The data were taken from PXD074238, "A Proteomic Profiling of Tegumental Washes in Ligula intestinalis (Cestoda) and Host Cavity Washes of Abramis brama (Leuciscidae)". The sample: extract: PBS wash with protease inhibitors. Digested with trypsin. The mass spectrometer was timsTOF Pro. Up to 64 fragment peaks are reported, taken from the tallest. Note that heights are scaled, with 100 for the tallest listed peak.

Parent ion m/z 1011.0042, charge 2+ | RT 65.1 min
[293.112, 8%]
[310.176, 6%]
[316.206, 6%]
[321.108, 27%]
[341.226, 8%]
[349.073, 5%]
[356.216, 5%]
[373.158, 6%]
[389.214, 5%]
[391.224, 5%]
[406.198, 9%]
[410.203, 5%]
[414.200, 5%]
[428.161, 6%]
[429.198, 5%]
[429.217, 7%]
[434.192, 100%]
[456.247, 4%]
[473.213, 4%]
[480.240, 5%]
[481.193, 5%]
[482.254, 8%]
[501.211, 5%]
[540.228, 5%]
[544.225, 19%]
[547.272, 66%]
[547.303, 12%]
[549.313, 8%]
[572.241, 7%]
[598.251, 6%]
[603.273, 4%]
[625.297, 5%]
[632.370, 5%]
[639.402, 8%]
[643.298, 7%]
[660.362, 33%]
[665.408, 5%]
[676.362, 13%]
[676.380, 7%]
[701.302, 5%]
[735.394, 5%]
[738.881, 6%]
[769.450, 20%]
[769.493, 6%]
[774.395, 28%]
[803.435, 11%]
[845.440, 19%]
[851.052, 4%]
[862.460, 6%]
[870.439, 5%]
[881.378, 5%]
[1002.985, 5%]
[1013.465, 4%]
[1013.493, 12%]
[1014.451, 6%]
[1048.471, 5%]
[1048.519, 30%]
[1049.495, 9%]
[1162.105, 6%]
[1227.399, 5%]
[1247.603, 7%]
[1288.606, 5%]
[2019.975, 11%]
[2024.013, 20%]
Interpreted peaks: 293.112 [a2]; 321.108 [b2]; 356.216 [int(ELL)]; 406.198 [a3]; 434.192 [b3]; 480.240 [y4]; 501.211 [int(QPM[Oxidation]Q)]; 547.272 [b4]; 660.362 [b5]; 676.362 [y6]; 774.395 [b6]; 845.440 [b7]; 1048.519 [y9]; 1247.603 [y11]
Possible sequences:
1. [Formyl]-YELLINAQPM[Oxidation]QPVADFK	80%
2. [Formyl]-YELLINAQP[Oxidation]MQPVADFK	10%
The site of the modification is ambiguous.
Neutral mass: 2019.994 Da